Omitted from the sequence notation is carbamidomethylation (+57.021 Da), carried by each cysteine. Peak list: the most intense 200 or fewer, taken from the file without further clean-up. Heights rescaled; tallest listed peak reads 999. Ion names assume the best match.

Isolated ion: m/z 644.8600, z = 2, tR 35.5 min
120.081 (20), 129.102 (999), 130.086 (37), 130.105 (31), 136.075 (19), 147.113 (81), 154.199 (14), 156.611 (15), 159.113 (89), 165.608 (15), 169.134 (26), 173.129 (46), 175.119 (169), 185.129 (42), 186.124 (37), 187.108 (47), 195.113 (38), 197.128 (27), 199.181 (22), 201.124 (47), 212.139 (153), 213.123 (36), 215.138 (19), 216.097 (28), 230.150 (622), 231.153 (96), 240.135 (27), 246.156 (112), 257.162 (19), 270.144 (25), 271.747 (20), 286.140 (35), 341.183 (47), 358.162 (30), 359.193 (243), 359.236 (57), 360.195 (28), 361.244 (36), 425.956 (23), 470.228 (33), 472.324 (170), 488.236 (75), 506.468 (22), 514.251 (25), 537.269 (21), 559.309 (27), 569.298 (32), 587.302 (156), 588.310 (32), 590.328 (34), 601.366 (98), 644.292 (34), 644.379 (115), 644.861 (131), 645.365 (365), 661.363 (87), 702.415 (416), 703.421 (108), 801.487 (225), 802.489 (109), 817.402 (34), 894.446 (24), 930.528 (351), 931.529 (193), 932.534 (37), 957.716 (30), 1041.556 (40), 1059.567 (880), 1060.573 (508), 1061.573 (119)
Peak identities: 175.119 (y1+); 246.156 (y2+); 359.236 (y3+); 472.324 (y4+); 601.366 (y5+); 702.415 (y6+); 801.487 (y7+); 930.528 (y8+); 1059.567 (y9+); 230.150 (b2+); 359.193 (b3+); 488.236 (b4+); 587.302 (b5+); 817.402 (b7+); 1041.556 (y9-H2O+); 212.139 (b2-H2O+); 213.123 (b2-NH3+); 341.183 (b3-H2O+); 470.228 (b4-H2O+); 569.298 (b5-H2O+); 559.309 (a5+); 644.861 (precursor++); 173.129 (internal VT-CO); 185.129 (internal LA); 201.124 (internal VT); 358.162 (internal EEV); 231.153 (b2+ isotope); 360.195 (b3+ isotope); 588.310 (b5+ isotope); 703.421 (y6+ isotope); 802.489 (y7+ isotope); 931.529 (y8+ isotope); 932.534 (y8+ 2nd isotope); 1060.573 (y9+ isotope); 1061.573 (y9+ 2nd isotope)
Best match: TKEEVTELLAR, probability 99%
Elemental formula: C55H97N15O20
Calculated monoisotopic mass: 1287.7034 Da
Mass error: +1.6 ppm
From protein: DNA-directed RNA polymerases I, II, and III subunit RPABC1 (POLR2E, P19388)
Protein positions: 152-162
Organism: Homo sapiens
Precursor neutral mass: 1287.705 Da

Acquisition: Sample source (organism): Homo sapiens. For these spectra the fragmentation method was HCD.